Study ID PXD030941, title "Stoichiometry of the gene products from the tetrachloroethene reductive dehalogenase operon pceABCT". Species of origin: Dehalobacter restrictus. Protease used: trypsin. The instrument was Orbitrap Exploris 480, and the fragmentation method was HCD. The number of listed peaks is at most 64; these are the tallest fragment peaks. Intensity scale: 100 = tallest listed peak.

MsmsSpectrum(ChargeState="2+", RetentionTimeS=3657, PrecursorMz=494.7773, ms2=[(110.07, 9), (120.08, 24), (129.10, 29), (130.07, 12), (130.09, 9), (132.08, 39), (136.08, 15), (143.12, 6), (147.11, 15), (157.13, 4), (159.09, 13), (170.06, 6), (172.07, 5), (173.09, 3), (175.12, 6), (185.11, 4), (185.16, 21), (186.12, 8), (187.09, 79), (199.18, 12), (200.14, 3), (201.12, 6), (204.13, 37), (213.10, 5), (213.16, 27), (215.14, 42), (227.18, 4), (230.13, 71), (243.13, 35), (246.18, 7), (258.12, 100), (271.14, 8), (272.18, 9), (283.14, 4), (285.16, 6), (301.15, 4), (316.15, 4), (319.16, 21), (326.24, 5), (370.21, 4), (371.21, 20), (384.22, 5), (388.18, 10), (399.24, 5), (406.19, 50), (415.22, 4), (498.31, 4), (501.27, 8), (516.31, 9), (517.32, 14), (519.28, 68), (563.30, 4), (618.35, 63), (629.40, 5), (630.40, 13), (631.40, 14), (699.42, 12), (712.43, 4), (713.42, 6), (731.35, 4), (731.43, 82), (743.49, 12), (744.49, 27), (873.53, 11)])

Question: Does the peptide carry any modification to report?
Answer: None to report.

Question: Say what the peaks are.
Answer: y1 147.11, y2 204.13, y3 319.16, y4 406.19, y5 519.28, y6 618.35, y7 731.43, b2 258.12, b3 371.21, y1-H2O 129.10, y1-NH3 130.09, y2-H2O 186.12, y3-H2O 301.15, y4-H2O 388.18, y5-H2O 501.27, y7-H2O 713.42, a2 230.13, int(LV-CO) 185.16, int(LS) 201.12, int(LV) 213.16, int(LSD) 316.15, int(LVL) 326.24, int(VLSD) 415.22, Imm-W 159.09

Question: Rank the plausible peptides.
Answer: AWLVLSDGK, confident

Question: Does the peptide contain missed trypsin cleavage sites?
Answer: There are none.

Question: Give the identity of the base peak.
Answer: Peak at m/z 258.12, assigned b2: the first 2 residues (AW), charge 1+.

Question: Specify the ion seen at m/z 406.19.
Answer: m/z: 406.19 | Ion: y4 | Description: the last 4 residues (SDGK), charge 1+